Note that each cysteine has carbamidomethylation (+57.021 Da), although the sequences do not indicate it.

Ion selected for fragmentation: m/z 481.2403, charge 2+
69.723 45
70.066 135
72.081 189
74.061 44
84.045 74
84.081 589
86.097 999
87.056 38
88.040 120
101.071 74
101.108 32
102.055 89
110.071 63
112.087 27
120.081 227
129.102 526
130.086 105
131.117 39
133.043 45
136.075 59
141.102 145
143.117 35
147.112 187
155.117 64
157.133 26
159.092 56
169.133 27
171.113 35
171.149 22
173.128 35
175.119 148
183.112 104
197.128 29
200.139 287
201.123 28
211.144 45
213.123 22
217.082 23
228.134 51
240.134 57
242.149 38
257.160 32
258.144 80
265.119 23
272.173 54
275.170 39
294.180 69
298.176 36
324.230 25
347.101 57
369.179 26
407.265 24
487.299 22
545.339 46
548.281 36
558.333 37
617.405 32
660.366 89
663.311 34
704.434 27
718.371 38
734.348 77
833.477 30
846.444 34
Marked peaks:
y1 +K: 147.112
y2 +Q: 275.170
y4 +CL: 548.281
y5 +D: 663.311
y6 +A: 734.348
b2 +NL: 228.134
y1-H2O: 129.102
y1-NH3: 130.086
y2-H2O: 257.160
y2-NH3: 258.144
a1: 87.056
a2: 200.139
int ADC: 347.101
imm(Q-NH3): 84.045
imm(K-NH3): 84.081
imm(L/I): 86.097
imm(D): 88.040
imm(Q): 101.071
imm(K): 101.108
imm(C(cam)): 133.043
Ranking:
1. NLADCLQK (very high, 99%)
Formula: C39H68N12O14S | Calculated mass: 960.4699 Da | Precursor error: -4.0 ppm | Bonds covered: 5 of 7 | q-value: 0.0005 | Taxon: Homo sapiens | Stretches of unproven order: N1-L2, C5-L6

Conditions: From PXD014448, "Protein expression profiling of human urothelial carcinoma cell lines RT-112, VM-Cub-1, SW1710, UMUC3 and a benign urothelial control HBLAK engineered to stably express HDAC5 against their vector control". Derived from Homo sapiens. Sample conditions: strain: HBLAK; material: cultured cells; genotype: empty vector control; health: benign urothelial; medium: CnT-Prime epithelial culture medium. Protease for the digest: trypsin. Tandem mass spectra were obtained on Q Exactive by means of HCD fragmentation.